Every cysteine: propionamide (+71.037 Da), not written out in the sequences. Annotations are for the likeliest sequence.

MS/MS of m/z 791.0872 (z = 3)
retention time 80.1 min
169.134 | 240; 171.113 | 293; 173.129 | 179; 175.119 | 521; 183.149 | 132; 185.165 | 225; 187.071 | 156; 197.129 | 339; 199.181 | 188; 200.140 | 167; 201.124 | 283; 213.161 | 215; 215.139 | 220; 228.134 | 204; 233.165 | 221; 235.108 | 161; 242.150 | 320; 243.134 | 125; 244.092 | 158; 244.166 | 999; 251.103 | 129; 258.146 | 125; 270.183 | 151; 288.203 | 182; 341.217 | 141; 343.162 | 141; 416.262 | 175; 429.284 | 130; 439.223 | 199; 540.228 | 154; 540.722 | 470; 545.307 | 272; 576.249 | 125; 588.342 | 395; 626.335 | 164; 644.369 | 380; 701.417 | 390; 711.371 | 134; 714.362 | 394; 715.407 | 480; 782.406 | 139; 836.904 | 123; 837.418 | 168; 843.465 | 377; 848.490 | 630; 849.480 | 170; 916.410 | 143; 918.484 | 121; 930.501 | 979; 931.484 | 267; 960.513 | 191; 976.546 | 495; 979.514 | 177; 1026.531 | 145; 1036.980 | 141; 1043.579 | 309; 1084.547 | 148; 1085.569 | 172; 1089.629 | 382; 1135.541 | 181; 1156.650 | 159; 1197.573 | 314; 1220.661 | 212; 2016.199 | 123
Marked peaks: 175.119 -> y1, 288.203 -> y2, 416.262 -> y3, 545.307 -> y4, 644.369 -> y5, 715.407 -> y6, 843.465 -> y7, 930.501 -> y8, 1043.579 -> y9, 1156.650 -> y10, 213.161 -> b2, 270.183 -> b3, 782.406 -> b9-18, 1197.573 -> b13-18, 185.165 -> a2, 228.134 -> internal LGG, 244.092 -> internal GGE, 258.146 -> internal ASV
Shortlist:
1. VLGGESASVNAETLLSQAVEQLR | 0.99
Theoretical neutral mass: 2370.2391 Da; Intensity explained: 33%; Bonds covered: 12 of 22; Source protein: Pleckstrin homology domain-containing family O member 2 (PLEKHO2, Q32LQ1); Order not fixed by the main ion series: V1-L2, G4-T13
Probably mixed in: VAM(+15.99)QDATAQM(+15.99)AMLQFISSGLPK/3 at m/z 790.72, with 171.113 -> b2, 244.166 -> y2, 701.417 -> y7, 848.490 -> y8, 976.546 -> y9, 1089.629 -> y10

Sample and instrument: Organism: Bos taurus. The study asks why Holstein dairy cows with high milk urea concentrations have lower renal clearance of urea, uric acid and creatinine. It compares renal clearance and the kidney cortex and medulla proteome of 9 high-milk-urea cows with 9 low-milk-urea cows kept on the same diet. Experimental condition: strain: German Holstein; material: kidney cortex and medulla; medium: total mixed ration, 15% crude protein. For digestion, trypsin was used. The instrument was Q Exactive HF.